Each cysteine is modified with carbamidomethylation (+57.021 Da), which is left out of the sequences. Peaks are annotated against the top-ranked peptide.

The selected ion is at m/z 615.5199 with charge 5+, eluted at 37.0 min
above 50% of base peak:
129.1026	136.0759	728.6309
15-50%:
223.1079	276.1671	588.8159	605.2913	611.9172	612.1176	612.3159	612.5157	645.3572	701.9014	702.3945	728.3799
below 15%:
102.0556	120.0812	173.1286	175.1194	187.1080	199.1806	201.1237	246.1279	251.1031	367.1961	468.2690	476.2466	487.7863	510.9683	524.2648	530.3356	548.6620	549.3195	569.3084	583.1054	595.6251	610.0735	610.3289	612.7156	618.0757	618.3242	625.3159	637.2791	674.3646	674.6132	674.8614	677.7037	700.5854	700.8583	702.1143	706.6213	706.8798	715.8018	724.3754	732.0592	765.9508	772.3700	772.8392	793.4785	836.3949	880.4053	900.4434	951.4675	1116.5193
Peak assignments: 136.08 -> imm. Y, 612.12 -> prec-NH3^5, 701.90 -> y12^2, 612.32 -> prec-NH3^5+i, 276.17 -> y2, 645.36 -> y11^2, 588.82 -> y10^2, 612.52 -> prec-NH3^5+2i, 605.29 -> y5, 611.92 -> prec-H2O^5, 223.11 -> a2, 612.72 -> prec-NH3^5+3i, 548.66 -> y14^3, 732.06 -> y18^3, 715.80 -> b11^2, 487.79 -> y8^2, 251.10 -> b2, 175.12 -> y1, 476.25 -> y4, 468.27 -> y12^3, 765.95 -> y13^2, 201.12 -> int. LS, 102.06 -> imm. E, 510.97 -> y13^3, 677.70 -> y17^3, 880.41 -> b7, 595.63 -> b14^3, 836.39 -> b13^2, 367.20 -> y6^2, 173.13 -> int. LS-CO, 637.28 -> b5
Peptide call: YSEKEDKYEEEIKLLSDKLKEAETR [0.99]
PTMs: none
Calculated mass: 3072.5503 Da
Precursor mass error: +4.2 ppm
Matched intensity: 55%
Bond coverage: 15 of 24
Species: Homo sapiens
Observed mass: 3072.563 Da
Order not fixed by the main ion series: Y1-S2, E3-E5, D6-K7, S16-D17, K18-L19, A22-E23

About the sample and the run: The biological source of the sample is Homo sapiens. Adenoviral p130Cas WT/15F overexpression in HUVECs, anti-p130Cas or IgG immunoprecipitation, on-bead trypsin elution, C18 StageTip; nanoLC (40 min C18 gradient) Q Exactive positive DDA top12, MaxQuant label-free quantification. The sample: strain: HUVEC; material: endothelial cell lysate immunoprecipitate; treatment: VEGF; time: 60 min; extract: control IP (mouse IgG); method: nanoLC-MS/MS Q Exactive, label-free DDA. The digest was prepared with trypsin. Fragmentation used: HCD.